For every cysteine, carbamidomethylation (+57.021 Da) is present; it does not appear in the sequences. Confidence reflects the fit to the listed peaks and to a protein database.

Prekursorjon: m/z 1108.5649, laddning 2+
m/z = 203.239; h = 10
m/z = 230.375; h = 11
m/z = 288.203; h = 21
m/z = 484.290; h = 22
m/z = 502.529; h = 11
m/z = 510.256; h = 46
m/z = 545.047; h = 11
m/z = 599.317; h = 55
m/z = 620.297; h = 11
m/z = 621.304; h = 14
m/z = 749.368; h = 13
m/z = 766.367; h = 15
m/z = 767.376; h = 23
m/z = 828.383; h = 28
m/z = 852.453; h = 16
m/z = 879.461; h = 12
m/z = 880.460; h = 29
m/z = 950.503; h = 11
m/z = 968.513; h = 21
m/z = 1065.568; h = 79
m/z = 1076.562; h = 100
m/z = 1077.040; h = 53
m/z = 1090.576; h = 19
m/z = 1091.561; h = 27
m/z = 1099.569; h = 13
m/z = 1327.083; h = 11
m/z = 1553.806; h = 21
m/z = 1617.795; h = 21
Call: VRIDDGGDTTM[Oxidation]LPGELIELR (possible)
Fragment ions: 288.203 is y2, 484.290 is b4, 599.317 is b5, 828.383 is b8, 1076.562 is p-CH4SO++, 1099.569 is p-H2O++, 1553.806 is y15-CH4SO, 1617.795 is y15

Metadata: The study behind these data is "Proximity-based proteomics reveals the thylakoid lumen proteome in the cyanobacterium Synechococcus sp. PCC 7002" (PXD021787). The study covers Synechococcus sp. and Picosynechococcus sp. PCC 7002. Experimental condition: strain: PCC 7002; material: cells; medium: A+ medium, 37 °C, continuous light; treatment: biotin-phenol 2.5 mM 30 min then H2O2 10 mM 1 min (APEX2 labelling); extract: streptavidin enrichment of biotinylated proteins, on-bead trypsin digest. For digestion, trypsin was used. For these measurements the instrument was Q Exactive HF-X. Fragment m/z values are singly charged equivalents where a charge could be assigned, and as recorded otherwise.